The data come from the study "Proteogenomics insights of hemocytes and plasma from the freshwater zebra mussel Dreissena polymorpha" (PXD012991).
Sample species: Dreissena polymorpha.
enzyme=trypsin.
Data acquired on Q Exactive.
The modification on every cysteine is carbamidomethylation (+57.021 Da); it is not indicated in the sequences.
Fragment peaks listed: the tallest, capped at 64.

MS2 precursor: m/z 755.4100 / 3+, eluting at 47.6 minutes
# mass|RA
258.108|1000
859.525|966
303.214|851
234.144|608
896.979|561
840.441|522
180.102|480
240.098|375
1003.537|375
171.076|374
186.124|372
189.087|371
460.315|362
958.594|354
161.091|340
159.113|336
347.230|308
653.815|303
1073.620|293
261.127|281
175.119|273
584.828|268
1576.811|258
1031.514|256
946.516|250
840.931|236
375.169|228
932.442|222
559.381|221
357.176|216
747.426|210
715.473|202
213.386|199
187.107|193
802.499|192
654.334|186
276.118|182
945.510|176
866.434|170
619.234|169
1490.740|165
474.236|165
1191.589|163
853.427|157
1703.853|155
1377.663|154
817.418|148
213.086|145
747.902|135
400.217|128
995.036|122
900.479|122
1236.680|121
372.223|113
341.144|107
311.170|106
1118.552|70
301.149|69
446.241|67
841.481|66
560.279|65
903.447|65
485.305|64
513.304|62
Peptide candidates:
1. STSVGKKPDQYDVGSGVVLLSK - 0.99
PTMs: none | Mass error: +1.0 ppm | Matched intensity: 53% | Bond coverage: 15 of 21 | From protein: Uncharacterized protein (DPMN_074247, A0A9D3YEM0) | Taxon: Dreissena polymorpha | Measured neutral mass: 2263.208 Da
Peak labels:
* 159.113 = int. SV-CO
* 161.091 = a2
* 171.076 = b2-H2O
* 186.124 = int. GK
* 187.107 = int. SV
* 189.087 = b2
* 213.086 = int. PD
* 234.144 = y2
* 258.108 = b3-H2O
* 276.118 = b3
* 301.149 = int. VGSG
* 341.144 = int. PDQ
* 347.230 = y3
* 357.176 = b4-H2O
* 372.223 = int. SVGK
* 460.315 = y4
* 559.381 = y5
* 619.234 = int. PDQYD
* 653.815 = b12 2+
* 715.473 = y7
* 802.499 = y8
* 853.427 = b17 2+
* 859.525 = y9
* 900.479 = b9
* 945.510 = y18 2+
* 958.594 = y10
* 1073.620 = y11
* 1191.589 = b11
* 1236.680 = y12
* 1576.811 = y15